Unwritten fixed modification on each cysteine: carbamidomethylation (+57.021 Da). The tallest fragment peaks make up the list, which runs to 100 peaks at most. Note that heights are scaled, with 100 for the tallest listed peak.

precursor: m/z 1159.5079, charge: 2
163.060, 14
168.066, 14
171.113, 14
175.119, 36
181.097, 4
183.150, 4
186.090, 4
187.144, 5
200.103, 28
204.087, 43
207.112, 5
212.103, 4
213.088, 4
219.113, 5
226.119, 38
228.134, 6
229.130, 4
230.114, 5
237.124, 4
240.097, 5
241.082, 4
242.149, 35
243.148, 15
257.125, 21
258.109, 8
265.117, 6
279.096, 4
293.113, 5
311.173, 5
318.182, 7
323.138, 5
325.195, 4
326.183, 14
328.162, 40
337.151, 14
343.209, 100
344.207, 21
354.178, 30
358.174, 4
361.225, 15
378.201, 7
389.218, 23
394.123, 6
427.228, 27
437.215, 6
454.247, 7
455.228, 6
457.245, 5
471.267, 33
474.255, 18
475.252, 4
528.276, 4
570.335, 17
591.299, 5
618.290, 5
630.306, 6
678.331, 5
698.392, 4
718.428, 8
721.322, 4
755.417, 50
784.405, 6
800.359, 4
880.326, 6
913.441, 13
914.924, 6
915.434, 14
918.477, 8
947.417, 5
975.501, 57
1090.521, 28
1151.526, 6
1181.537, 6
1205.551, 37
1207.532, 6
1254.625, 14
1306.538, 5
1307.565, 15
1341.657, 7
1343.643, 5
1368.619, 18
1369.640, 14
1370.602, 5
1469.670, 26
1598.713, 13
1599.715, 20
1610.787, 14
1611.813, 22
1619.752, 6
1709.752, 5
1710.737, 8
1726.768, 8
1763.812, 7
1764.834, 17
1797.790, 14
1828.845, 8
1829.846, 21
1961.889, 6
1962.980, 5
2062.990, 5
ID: QQTYAQETYDDGYGQVQPAR - 0.90
Modified residues: none; Chemical formula: C99H144N28O37; Monoisotopic mass: 2317.0247 Da; Precursor mass error: -10.1 ppm; Intensity explained: 40%; Backbone bonds with an ion: 17 of 19; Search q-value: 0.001; Source protein: K Homology domain-containing protein (DPMN_083149, A0A9D4BAU4); Position in protein: 371-390; Neutral mass: 2317.001 Da; Peptide ends: one end was not made by the enzyme
Fragment ions: y1 at 175.119, a2 at 229.130, b2-NH3 at 240.097, b2 at 257.125, y3-NH3 at 326.183, y3 at 343.209, b3 at 358.174, internal YDD at 394.123, y4-NH3 at 454.247, y4 at 471.267, y5 at 570.335, y6 at 698.392, y7 at 755.417, y8 at 918.477, y9 at 975.501, y10 at 1090.521, y11 at 1205.551, y12 at 1368.619, y13 at 1469.670, y14 at 1598.713, y14 isotope at 1599.715, y15-NH3 at 1709.752, y15 at 1726.768, y16 at 1797.790

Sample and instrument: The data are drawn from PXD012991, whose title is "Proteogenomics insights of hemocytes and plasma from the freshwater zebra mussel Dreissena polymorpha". Taxon: Dreissena polymorpha. Digested with trypsin. The mass spectrometer used for acquisition was Q Exactive.